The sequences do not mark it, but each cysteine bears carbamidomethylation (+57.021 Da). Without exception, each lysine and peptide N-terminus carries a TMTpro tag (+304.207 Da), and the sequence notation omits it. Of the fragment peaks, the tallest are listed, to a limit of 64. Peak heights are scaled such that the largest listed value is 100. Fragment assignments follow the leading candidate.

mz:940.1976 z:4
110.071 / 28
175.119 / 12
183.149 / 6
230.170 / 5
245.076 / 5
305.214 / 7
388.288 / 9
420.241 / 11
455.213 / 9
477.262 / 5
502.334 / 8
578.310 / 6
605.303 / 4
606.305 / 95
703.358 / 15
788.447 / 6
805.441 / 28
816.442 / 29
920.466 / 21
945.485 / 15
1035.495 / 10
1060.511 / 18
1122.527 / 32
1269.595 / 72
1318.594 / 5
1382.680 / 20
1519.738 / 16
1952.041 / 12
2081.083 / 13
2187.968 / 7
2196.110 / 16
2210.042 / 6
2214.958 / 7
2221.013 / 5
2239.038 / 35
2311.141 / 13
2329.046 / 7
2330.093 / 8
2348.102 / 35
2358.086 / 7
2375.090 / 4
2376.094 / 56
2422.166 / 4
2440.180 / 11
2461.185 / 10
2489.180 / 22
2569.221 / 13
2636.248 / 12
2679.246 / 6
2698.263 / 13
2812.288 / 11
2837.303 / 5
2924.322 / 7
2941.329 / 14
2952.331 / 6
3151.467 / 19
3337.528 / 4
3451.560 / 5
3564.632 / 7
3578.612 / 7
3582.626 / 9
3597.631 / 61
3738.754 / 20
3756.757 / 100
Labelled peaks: imm. H at 110.071 | y1 at 175.119 | EN[Deamidated] internal at 245.076 | intact tag at 305.214 | b1 at 420.241 | PIEN[Deamidated] internal at 455.213 | b2 at 477.262 | y4 at 502.334 | a3 at 578.310 | b3 at 606.305 | b4 at 703.358 | a5 at 788.447 | y7 at 805.441 | b5 at 816.442 | y8 at 920.466 | b6 at 945.485 | y9 at 1035.495 | b7 at 1060.511 | y10 at 1122.527 | y11 at 1269.595 | b9 at 1318.594 | y12 at 1382.680 | y13 at 1519.738 | y14 at 1952.041 | y15 at 2081.083 | y16 at 2196.110 | b14-H2O at 2221.013 | b14 at 2239.038 | y17 at 2311.141 | a15 at 2348.102 | b15-H2O at 2358.086 | b15 at 2376.094 | y18-H2O at 2422.166 | y18 at 2440.180 | a16 at 2461.185 | b16 at 2489.180 | y19 at 2569.221 | b17 at 2636.248 | y20 at 2698.263 | y22-H2O at 2924.322
Peptide call: DGEPIEN[Deamidated]EEEDDEKHIFSDDSSELTIR (near certain, 99%)
Modified residues: deamidation on N7
Elemental formula: C146[13C]14H247N35[15N]4O64
Share of listed intensity explained: 69%
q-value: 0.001
Measured neutral mass: 3756.761 Da

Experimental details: Source organism: Rattus norvegicus. Experimental condition: material: hippocampus; time: aged (70 weeks old at start); tmt mix: ethanol gavage and water gavage rats; fraction: 24. Protease: trypsin. Analysis was carried out on Q Exactive HF.